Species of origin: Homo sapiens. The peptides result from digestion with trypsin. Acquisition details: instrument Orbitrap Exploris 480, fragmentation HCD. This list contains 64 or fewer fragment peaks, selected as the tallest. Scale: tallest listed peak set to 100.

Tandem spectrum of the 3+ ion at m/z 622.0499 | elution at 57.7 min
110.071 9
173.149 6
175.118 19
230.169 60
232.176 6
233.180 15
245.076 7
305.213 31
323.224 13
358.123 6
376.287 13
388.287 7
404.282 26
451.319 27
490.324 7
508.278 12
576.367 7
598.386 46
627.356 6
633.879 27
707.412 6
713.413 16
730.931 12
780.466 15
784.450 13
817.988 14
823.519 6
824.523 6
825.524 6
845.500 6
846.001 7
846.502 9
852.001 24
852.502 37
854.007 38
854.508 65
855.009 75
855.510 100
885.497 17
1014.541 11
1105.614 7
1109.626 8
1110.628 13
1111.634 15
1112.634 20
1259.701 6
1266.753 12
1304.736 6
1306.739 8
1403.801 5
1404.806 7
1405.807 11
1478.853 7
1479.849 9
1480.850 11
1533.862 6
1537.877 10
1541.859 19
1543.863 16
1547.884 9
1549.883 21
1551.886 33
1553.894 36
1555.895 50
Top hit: (tmtpro)-VK(tmtpro)E(me)TADFK(tmtpro), strong
Modifications: a TMTpro tag on the N-terminus, a TMTpro tag on K2, methylation on E3 and a TMTpro tag on K8 | Formula: C67[13C]21H145N13[15N]6O23 | Theoretical neutral mass: 1863.1287 Da | Precursor error: -0.5 ppm | Bonds covered: 6 of 7 | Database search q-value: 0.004 | Neutral mass: 1863.128 Da | Order not fixed by the main ion series: K2-E3
Peak identities:
305.213	whole tag
376.287	a1+
404.282	b1+
451.319	y1+
490.324	b3++
576.367	b5++
598.386	y2+
633.879	b6++
707.412	b7++
713.413	y3+
730.931	y7++
784.450	y4+
885.497	y5+
1266.753	b6+